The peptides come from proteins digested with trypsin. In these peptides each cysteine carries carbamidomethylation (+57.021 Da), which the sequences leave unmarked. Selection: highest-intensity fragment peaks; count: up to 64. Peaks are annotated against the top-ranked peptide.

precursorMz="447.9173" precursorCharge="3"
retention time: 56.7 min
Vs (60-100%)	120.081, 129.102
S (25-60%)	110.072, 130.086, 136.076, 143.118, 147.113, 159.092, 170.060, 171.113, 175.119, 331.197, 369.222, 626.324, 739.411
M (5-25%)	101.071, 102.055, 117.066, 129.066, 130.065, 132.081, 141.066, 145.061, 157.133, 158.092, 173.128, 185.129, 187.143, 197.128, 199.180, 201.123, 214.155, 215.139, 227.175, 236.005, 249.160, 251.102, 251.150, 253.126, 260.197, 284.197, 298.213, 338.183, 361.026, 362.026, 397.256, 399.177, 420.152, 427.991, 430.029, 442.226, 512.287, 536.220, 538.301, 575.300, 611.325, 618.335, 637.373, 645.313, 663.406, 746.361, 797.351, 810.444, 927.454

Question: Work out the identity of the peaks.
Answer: y1 (147.113) | y3 (331.197) | y7 (746.361) | b2 (171.113) | b3 (284.197) | y1-H2O (129.102) | y1-NH3 (130.086) | y4-NH3 (442.226) | y9-H2O (927.454) | a2 (143.118) | int(ALI) (298.213) | imm. Q (101.071) | imm. E (102.055)

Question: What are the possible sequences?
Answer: VALIAQTGEQPSK [near certain, 99%]

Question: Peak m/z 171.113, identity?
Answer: The annotation at m/z 171.113 is b2, which stands for the first 2 residues (VA), charge 1+.

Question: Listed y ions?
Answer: y1, y3 and y7.

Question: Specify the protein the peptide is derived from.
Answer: Protein 4.2 (Epb42, P49222), residues 59 to 71.